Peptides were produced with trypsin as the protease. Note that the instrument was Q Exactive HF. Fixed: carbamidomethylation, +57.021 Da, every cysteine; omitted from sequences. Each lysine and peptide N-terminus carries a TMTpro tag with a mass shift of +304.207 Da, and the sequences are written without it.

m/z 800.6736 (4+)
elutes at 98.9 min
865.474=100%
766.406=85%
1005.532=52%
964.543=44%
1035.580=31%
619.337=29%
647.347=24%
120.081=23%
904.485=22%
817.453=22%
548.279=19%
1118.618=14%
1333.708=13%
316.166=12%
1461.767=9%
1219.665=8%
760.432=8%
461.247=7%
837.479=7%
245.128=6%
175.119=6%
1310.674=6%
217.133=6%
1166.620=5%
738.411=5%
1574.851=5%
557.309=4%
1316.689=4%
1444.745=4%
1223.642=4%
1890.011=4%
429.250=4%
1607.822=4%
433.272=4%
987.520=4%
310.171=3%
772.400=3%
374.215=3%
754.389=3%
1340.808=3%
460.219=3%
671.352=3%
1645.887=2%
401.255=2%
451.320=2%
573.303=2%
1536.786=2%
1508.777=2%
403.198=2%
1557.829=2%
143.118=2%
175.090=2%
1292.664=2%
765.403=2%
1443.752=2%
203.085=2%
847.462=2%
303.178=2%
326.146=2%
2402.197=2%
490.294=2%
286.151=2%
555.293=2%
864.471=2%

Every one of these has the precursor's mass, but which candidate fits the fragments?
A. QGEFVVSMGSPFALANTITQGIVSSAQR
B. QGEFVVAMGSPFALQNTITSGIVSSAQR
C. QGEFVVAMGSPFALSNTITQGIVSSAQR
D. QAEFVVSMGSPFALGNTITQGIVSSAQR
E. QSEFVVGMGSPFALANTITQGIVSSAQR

Final answer: B, QGEFVVAMGSPFALQNTITSGIVSSAQR.

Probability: 99%
What each peak is: immonium F = 120.081; AM-CO internal = 175.090; y(1) = 175.119; AM internal = 203.085; PF-CO internal = 217.133; PF internal = 245.128; y(2)-NH3 = 286.151; y(2) = 303.178; PFA internal = 316.166; y(3) = 374.215; SPFA internal = 403.198; PFAL internal = 429.250; b(1) = 433.272; y(4) = 461.247; b(2) = 490.294; y(5) = 548.279; PFALQ internal = 557.309; b(3) = 619.337; y(6) = 647.347; PFALQN internal = 671.352; a(4) = 738.411; y(7) = 760.432; b(4) = 766.406; y(8) = 817.453; a(5) = 837.479; b(5)-H2O = 847.462; b(5) = 865.474; y(9) = 904.485; b(6) = 964.543; y(10)-H2O = 987.520; y(10) = 1005.532; b(7) = 1035.580; y(11) = 1118.618; b(8) = 1166.620; y(12) = 1219.665; b(9) = 1223.642; b(10)-H2O = 1292.664; b(10) = 1310.674; y(13)-NH3 = 1316.689; y(13) = 1333.708; y(14)-H2O = 1443.752; y(14)-NH3 = 1444.745; y(14) = 1461.767; b(12)-H2O = 1536.786; y(15)-NH3 = 1557.829; y(15) = 1574.851; b(13)-H2O = 1607.822; y(16) = 1645.887; y(18) = 1890.011